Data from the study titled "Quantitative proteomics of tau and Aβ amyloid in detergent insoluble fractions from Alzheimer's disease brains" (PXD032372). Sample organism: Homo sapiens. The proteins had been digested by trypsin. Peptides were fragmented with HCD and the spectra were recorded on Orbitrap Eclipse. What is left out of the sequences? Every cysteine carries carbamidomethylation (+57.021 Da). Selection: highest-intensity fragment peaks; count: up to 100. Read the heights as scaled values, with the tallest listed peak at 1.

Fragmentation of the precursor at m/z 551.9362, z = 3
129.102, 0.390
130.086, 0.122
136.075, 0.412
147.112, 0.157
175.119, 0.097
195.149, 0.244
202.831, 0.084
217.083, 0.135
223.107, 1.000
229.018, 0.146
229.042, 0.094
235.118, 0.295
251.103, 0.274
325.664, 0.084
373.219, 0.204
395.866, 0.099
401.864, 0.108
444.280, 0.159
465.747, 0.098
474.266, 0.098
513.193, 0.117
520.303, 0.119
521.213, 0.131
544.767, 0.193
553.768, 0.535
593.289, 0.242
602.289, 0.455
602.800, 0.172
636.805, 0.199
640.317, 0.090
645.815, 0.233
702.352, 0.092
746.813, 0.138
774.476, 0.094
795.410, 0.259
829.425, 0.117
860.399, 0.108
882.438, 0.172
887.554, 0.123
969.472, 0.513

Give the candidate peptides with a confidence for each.
SYISPHSSPSHTPTR
ID confidence: almost certain, 99%
Could also be: none close

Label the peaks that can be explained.
imm Y 136.075
y1 175.119
a2 223.107
internal PH 235.118
b2 251.103
y3 373.219
y4 474.266
y10-H2O++ 544.767
y10++ 553.768
y11-H2O++ 593.289
y11++ 602.289
y12-H2O++ 636.805
y12++ 645.815
y13++ 702.352
y7 795.410
y8 882.438
y9 969.472

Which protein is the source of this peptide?
Autophagy-related protein 2 homolog B (ATG2B, Q96BY7), residues 1576 to 1590.

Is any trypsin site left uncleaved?
No missed cleavages.

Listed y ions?
y1, y3, y4, y7, y8, y9, y10, y11, y12 and y13.